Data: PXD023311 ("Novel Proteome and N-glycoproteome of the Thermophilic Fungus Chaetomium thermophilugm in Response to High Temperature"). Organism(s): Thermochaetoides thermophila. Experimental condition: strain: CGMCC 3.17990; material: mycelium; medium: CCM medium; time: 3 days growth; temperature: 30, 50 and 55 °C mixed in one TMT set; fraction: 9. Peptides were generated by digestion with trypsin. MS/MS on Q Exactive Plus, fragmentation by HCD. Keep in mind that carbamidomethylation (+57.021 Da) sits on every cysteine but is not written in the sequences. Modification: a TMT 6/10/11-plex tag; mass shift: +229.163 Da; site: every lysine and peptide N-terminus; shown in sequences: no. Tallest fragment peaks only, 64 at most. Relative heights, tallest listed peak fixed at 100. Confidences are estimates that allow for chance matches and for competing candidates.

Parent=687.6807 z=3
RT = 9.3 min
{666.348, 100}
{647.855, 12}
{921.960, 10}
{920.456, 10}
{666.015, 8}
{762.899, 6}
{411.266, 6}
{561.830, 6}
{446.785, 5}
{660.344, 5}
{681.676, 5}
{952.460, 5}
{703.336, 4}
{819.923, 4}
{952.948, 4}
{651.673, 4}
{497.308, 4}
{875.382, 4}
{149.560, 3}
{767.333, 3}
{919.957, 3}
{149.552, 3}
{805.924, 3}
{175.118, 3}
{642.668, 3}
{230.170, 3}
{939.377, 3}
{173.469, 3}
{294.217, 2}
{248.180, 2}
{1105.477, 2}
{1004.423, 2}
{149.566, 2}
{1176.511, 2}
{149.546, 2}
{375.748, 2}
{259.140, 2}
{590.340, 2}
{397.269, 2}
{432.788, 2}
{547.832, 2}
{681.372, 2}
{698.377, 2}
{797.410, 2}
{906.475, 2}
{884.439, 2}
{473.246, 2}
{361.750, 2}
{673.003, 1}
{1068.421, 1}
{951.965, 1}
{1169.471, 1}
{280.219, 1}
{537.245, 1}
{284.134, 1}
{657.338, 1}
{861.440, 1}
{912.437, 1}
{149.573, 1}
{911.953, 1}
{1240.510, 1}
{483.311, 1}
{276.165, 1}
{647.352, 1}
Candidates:
#1 KYAATEGDTENM[Oxidation]TR [confident, 99%]
Formula: C80[13C]8H143N21[15N]2O31S
Calculated mass: 2060.0250 Da
Precursor error: -2.3 ppm
Precursor neutral mass: 2060.020 Da
Stretches of unproven order: none
Annotation: y1 = 175.12, whole tag = 230.17, y2-NH3 = 259.14, y2 = 276.17, b1(2+) = 294.22, b2(2+) = 375.75, b3(2+) = 411.27, b4(2+) = 446.79, y4-CH4SO = 473.25, b5(2+) = 497.31, y4 = 537.25, b6(2+) = 561.83, b7(2+) = 590.34, b8(2+) = 647.86, precursor-CH4SO(3+) = 666.35, precursor-H2O(3+) = 681.68, b9(2+) = 698.38, y6-CH4SO = 703.34, b10(2+) = 762.90, y6 = 767.33, b11(2+) = 819.92, y8-CH4SO = 875.38, b12-H2O(2+) = 884.44, y8 = 939.38, y9-CH4SO = 1004.42, y9 = 1068.42, y10-CH4SO = 1105.48, y10 = 1169.47, y11-CH4SO = 1176.51, y11 = 1240.51